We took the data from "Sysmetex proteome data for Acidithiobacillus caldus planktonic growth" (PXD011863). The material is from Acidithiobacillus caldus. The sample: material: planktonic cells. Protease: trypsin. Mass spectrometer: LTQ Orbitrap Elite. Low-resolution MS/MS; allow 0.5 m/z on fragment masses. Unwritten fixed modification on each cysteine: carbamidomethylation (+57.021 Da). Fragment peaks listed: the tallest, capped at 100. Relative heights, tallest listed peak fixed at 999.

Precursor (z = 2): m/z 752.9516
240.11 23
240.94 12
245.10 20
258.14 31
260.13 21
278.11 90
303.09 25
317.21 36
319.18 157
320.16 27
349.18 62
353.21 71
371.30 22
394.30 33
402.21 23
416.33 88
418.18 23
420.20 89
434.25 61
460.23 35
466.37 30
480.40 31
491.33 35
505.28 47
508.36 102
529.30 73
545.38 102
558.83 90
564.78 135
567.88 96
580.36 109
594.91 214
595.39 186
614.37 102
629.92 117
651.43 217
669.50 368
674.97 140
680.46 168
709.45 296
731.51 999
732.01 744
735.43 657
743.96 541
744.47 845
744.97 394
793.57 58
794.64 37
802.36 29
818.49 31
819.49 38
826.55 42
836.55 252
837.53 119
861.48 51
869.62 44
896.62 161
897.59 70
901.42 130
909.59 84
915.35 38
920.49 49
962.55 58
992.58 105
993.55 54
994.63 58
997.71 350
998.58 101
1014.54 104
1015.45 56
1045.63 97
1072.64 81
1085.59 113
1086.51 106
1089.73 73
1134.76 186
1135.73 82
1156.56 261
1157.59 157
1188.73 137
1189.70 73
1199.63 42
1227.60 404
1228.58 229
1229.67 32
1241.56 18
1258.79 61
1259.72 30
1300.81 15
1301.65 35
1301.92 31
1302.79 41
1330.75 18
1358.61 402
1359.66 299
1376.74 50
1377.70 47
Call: [Carbamyl]-ITLHTARPGVVIGK
Probability: 65%
Peak assignments: {"240.11": "b2-H2O", "258.14": "b2", "317.21": "y3", "353.21": "b3-H2O", "371.30": "b3", "416.33": "y4", "480.40": "a4", "508.36": "b4", "545.38": "b10²⁺", "567.88": "y11²⁺", "594.91": "b11²⁺", "651.43": "b12²⁺ or y7-H2O", "669.50": "y7", "674.97": "y13²⁺", "680.46": "b6", "743.96": "p-H2O²⁺", "818.49": "b7-H2O", "819.49": "b7-NH3", "836.55": "b7", "837.53": "b7 iso1", "896.62": "y9", "897.59": "y9 iso1", "997.71": "y10", "998.58": "y10 iso1", "1072.64": "b10-NH3", "1089.73": "b10", "1134.76": "y11", "1135.73": "y11 iso1", "1188.73": "b11", "1189.70": "b11 iso1", "1301.92": "b12"}